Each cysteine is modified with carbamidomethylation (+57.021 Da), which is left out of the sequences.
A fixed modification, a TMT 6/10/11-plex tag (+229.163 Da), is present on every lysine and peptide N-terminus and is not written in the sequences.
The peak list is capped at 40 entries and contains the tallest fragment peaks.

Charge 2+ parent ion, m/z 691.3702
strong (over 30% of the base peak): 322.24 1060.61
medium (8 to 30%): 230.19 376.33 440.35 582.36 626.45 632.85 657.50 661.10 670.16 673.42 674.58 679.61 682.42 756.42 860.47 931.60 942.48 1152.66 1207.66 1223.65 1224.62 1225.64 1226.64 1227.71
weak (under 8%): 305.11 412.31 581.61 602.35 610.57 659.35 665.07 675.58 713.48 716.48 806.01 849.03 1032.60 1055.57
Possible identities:
1. PLGESFAEFR (0.99)
Elemental formula: C61[13C]4H97N14[15N]O18
Monoisotopic mass: 1380.7241 Da
Error: +1.3 ppm
Cleavages seen: 8 of 9
Protein: Synergin gamma (SYNRG, Q9UMZ2)
Position in protein: 553-562
Protein's organism: Homo sapiens
Precursor neutral mass: 1380.726 Da
What each peak is: y2+ = 322.24; y6+ = 756.42; y8+ = 942.48; y9+ = 1055.57; b2+ = 440.35; b4+ = 626.45; b5+ = 713.48; b6+ = 860.47; b7+ = 931.60; b8+ = 1060.61; b9+ = 1207.66; y2-NH3+ = 305.11; a2+ = 412.31; a8+ = 1032.60; prec-H2O++ = 682.42

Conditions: This sample is of Homo sapiens origin. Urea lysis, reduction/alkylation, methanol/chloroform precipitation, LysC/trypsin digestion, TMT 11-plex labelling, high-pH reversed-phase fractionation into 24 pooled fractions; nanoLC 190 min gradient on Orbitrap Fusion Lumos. Proteolytic enzyme: trypsin. The instrument was Orbitrap Fusion Lumos, and the fragmentation method was CID. MS2 resolution: low (0.5 m/z tolerance).